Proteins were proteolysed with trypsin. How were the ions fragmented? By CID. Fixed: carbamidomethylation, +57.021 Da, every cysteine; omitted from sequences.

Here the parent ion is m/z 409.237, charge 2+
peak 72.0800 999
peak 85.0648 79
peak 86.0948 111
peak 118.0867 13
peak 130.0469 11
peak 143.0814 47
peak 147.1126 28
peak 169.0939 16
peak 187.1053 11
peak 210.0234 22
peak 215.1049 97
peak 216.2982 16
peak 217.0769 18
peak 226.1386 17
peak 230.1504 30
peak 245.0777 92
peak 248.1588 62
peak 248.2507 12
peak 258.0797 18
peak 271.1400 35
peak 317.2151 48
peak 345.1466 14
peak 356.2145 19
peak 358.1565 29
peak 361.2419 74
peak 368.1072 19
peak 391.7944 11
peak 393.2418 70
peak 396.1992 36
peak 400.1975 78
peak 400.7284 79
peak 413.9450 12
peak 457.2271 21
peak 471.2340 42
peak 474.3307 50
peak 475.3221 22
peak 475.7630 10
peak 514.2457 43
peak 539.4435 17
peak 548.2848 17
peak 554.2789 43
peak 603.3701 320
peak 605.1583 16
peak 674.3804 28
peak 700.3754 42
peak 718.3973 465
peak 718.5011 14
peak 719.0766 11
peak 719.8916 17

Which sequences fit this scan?
1. VDELLTK | 0.99

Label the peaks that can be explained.
y(1) +K = 147.11, y(2) +T = 248.16, y(3) +L = 361.24, y(4) +L = 474.33, y(5) +E = 603.37, y(6) +D = 718.40, b(2) +VD = 215.10, b(4) +EL = 457.23, y(2)-H2O = 230.15, y(6)-H2O = 700.38, a(2) = 187.11, prec-NH3^2 = 400.73, int(DE) = 245.08, int(ELL) = 356.21, imm(V) = 72.08, imm(L/I) = 86.09

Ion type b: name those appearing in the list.
b2 and b4.

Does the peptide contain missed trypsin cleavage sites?
No missed sites.

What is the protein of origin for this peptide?
ABC transporter substrate-binding protein (BM92_18060, A0A059TYS0), residues 494 to 500 (not unique: other genes encoding it, 1).

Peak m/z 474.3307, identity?
m/z 474.3307 is due to y(4), that is, the last 4 residues (LLTK), charge 1+.